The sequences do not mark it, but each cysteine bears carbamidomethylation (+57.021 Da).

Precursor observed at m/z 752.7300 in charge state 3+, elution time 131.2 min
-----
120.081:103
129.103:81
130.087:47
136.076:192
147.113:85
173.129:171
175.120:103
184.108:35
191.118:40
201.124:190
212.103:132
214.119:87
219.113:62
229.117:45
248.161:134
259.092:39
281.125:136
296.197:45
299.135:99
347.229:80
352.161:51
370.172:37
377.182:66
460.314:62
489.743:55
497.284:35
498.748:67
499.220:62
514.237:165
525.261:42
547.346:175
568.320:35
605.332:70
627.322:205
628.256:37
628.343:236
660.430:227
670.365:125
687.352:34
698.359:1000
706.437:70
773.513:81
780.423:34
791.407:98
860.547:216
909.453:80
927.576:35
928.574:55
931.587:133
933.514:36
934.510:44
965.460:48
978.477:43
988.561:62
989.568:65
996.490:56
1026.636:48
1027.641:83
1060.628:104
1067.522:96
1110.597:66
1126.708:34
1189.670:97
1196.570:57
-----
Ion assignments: 698.359 is b6, 660.430 is y6, 860.547 is y8, 627.322 is b5, 201.124 is SI internal, 547.346 is y5, 173.129 is SI-CO internal, 514.237 is b4, 281.125 is PNS-H2O internal, 248.161 is y2, 931.587 is y9, 212.103 is PN internal, 670.365 is a6, 1060.628 is y10, 299.135 is PNS internal, 1189.670 is y11, 1067.522 is b10, 147.113 is y1, 129.103 is y1-H2O, 773.513 is y7, 347.229 is y3, 909.453 is b8, 498.748 is b9^2, 460.314 is y4, 499.220 is PNSAE internal, 1196.570 is b11, 996.490 is b9, 489.743 is b9-H2O^2, 130.087 is y1-NH3, 229.117 is DL internal, 978.477 is b9-H2O, 525.261 is b10-H2O^2, 259.092 is EQ(+0.98) internal, 628.256 is PNSAEQ(+0.98) internal, 370.172 is APNS internal, 184.108 is PN-CO internal
Assignment: RNQDLAPNSAEQ(+0.98)ASILSLVTK, probability 99%
PTMs: deamidation on Q12
Molecular formula: C95H162N28O35
Calculated monoisotopic mass: 2255.1757 Da
Bond coverage: 16 of 20
Source protein: Interleukin enhancer-binding factor 2 (ILF2, Q12905)
Position in protein: 60-80
Taxon: Homo sapiens

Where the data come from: This one is from Homo sapiens. Conditions of this sample: run type: fraction series; strain: HEK293; material: cells; dose: 250 µg peptide; fraction: 04. The protein sample was treated with trypsin for digestion. Ions fragmented via HCD.